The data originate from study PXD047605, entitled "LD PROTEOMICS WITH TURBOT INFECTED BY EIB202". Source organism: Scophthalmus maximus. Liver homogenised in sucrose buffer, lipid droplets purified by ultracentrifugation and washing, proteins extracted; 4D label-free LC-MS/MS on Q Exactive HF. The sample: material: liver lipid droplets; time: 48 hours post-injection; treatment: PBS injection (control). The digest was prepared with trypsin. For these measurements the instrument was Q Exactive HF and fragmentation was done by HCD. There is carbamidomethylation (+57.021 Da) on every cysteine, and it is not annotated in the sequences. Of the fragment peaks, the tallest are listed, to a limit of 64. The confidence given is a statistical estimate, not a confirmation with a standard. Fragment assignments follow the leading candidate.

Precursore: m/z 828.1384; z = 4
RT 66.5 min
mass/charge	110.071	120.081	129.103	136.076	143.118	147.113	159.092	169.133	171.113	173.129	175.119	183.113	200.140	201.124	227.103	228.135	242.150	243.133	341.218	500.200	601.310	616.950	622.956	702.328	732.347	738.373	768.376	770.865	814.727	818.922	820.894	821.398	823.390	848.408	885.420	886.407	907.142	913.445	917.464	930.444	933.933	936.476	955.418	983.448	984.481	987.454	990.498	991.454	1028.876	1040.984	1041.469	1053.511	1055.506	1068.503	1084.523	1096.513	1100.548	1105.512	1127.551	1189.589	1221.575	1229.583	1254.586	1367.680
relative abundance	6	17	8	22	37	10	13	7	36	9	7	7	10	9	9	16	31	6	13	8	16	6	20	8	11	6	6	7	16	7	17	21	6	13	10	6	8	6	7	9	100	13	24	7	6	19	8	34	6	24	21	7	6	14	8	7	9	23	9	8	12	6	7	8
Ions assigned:
m/z 147.113: y1 +K
m/z 601.310: y5
m/z 738.373: y6 +H
m/z 955.418: y8 +GC
m/z 1068.503: y9 +L
m/z 1254.586: y10 +W
m/z 1367.680: y11 +L
m/z 820.894: y14²⁺ +TGD
m/z 885.420: y15²⁺ +E
m/z 933.933: y16²⁺ +P
m/z 622.956: y16³⁺
m/z 991.454: y17²⁺ +D
m/z 1040.984: y18²⁺ +V
m/z 1105.512: y19²⁺ +E
m/z 171.113: b2 +AV
m/z 242.150: b3 +A
m/z 341.218: b4 +V
m/z 987.454: b10
m/z 1100.548: b11 +I
m/z 1229.583: b12 +E
m/z 129.103: y1-H2O
m/z 1096.513: y19-H2O²⁺
m/z 143.118: a2
m/z 173.129: int. SL-CO
m/z 183.113: int. SL-H2O
m/z 200.140: int. NI-CO
m/z 201.124: int. SL
m/z 227.103: int. PE
m/z 228.135: int. NI
m/z 243.133: int. IE
m/z 500.200: int. PETGD
m/z 110.071: Imm-H
m/z 159.092: Imm-W
m/z 821.398: y14²⁺ isotope
Best match: AVAVGSLCDNIEVDPETGDLWLGCHPNGWK
Estimated probability: 0.99
Close rivals: n/a
Modifications: only the fixed ones | Calculated mass: 3308.5230 Da | Error: +0.4 ppm | Intensity explained: 68% | Bond coverage: 17 of 29 | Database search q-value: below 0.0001 | Order taken from the database: A1-V2, G5-N10, T17-D19, G23-C24, P26-W29